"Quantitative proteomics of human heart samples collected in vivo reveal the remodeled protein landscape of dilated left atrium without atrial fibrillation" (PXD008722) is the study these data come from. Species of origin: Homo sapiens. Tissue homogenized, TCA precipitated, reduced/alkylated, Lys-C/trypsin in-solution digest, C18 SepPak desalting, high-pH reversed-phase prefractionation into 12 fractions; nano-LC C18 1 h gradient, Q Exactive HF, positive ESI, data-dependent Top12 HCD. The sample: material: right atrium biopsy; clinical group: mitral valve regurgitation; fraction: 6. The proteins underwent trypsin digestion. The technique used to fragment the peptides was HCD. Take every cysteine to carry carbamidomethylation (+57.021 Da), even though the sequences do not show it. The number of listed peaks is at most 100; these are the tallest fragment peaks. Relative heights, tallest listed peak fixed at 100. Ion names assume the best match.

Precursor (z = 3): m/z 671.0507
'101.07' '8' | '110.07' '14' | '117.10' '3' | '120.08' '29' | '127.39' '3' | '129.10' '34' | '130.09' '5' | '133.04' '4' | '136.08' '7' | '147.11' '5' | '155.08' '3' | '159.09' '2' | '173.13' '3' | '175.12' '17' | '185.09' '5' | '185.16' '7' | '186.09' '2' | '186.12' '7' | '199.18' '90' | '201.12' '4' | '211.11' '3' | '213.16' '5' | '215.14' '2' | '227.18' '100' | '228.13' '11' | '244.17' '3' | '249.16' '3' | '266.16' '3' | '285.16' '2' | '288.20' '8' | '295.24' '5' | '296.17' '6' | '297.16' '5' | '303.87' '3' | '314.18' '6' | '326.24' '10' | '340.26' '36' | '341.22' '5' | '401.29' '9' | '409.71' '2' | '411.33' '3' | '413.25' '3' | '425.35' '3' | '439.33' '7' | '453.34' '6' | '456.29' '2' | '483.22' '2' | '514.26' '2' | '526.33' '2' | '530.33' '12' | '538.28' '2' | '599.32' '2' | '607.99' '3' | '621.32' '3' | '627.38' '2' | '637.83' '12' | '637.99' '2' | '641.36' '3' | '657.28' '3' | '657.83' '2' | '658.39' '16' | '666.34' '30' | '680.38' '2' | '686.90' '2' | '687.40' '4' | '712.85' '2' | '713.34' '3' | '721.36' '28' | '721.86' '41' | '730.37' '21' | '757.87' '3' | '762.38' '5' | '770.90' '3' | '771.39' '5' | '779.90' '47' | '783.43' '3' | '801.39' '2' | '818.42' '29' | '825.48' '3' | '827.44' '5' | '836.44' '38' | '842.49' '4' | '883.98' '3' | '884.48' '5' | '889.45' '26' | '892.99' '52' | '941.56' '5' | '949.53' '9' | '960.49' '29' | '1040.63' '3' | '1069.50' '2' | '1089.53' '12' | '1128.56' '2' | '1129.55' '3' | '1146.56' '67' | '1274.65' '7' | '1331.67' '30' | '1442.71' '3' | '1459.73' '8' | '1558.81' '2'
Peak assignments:
mz,ion
175.12,y(1)
288.20,y(2)
401.29,y(3)
530.33,y(4)
658.39,y(5)
818.42,y(6)
409.71,y(6)++
889.45,y(7)
960.49,y(8)
1089.53,y(9)
1146.56,y(10)
1274.65,y(11)
637.83,y(11)++
1331.67,y(12)
666.34,y(12)++
1459.73,y(13)
730.37,y(13)++
1558.81,y(14)
779.90,y(14)++
836.44,y(15)++
892.99,y(16)++
949.53,y(17)++
227.18,b(2)
340.26,b(3)
453.34,b(4)
526.33,b(10)++
641.36,y(5)-NH3
801.39,y(6)-NH3
657.83,y(12)-NH3++
1442.71,y(13)-NH3
721.36,y(13)-H2O++
721.86,y(13)-NH3++
770.90,y(14)-H2O++
771.39,y(14)-NH3++
827.44,y(15)-H2O++
883.98,y(16)-H2O++
884.48,y(16)-NH3++
199.18,a(2)
425.35,a(4)
185.16,LV-CO internal
186.09,QG internal
186.12,GK internal
213.16,LV internal
228.13,VQ internal
285.16,VQG internal
314.18,QGK internal
326.24,LLV internal
341.22,LVQ internal
413.25,VQGK internal
439.33,LLLV internal
101.07,imm Q
133.04,imm C(cam)
Sequence: LLLLVQGKGEAACQELLR
P(correct): 0.99
Chemical formula: C88H155N25O26S; Calculated mass: 2010.1296 Da; Precursor neutral mass: 2010.130 Da; Residues whose order the peaks leave open: none